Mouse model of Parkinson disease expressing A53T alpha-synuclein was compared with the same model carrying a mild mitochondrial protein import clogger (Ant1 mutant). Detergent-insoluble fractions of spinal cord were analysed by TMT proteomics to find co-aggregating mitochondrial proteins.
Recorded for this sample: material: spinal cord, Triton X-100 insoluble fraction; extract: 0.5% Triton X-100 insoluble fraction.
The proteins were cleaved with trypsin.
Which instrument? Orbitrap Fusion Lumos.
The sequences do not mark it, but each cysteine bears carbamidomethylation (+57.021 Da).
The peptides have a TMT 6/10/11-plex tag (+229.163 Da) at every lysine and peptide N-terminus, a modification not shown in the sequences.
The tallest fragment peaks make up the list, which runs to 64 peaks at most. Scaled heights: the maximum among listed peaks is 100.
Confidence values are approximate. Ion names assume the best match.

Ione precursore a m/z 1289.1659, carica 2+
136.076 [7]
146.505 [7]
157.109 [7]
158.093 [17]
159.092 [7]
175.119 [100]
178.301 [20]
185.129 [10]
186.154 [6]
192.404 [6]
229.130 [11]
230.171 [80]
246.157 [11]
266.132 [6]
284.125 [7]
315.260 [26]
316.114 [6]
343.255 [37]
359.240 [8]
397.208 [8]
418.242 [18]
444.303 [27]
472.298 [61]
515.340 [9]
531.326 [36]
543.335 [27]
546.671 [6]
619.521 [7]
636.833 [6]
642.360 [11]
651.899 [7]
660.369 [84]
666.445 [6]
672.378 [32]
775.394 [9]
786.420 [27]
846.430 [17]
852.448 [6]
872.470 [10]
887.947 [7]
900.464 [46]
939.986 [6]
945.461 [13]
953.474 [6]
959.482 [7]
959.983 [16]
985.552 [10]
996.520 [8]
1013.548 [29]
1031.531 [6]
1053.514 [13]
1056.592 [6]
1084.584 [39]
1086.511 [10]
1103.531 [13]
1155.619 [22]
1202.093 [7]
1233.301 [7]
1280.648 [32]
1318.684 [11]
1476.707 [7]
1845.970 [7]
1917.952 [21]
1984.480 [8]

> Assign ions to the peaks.
* 175.119 = y1 +R
* 246.157 = y2 +A
* 359.240 = y3 +L
* 531.326 = y5 +AT
* 660.369 = y6 +E
* 775.394 = y7 +D
* 846.430 = y8 +A
* 1103.531 = y10 +QE
* 953.474 = y17^2
* 1053.514 = y19^2 +AE
* 343.255 = b1 +L
* 472.298 = b2 +E
* 543.335 = b3 +A
* 672.378 = b4 +E
* 786.420 = b5 +N
* 900.464 = b6 +N
* 1013.548 = b7 +L
* 1084.584 = b8 +A
* 1155.619 = b9 +A
* 1318.684 = b10 +Y
* 1917.952 = b15
* 959.482 = b15^2
* 157.109 = y1-H2O
* 158.093 = y1-NH3
* 229.130 = y2-NH3
* 642.360 = y6-H2O
* 1086.511 = y10-NH3
* 1476.707 = y13-NH3
* 887.947 = y16-NH3^2
* 996.520 = b7-NH3
* 315.260 = a1
* 444.303 = a2
* 515.340 = a3
* 872.470 = a6
* 985.552 = a7
* 1056.592 = a8
* 1280.648 = precursor-NH3^2
* 185.129 = int. LA
* 316.114 = int. EAD
* 136.076 = immonium Y
* 230.171 = intact tag
* 959.983 = b15^2 isotope

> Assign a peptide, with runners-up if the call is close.
LEAENNLAAYRQEADEATLAR, probability 99%

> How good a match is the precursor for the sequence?
Computed m/z 1289.1590, giving +5.4 ppm error.

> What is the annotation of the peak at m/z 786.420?
m/z 786.420: b5, the first 5 residues (LEAEN), charge 1+.

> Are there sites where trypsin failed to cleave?
The number of missed sites is 1: after R11.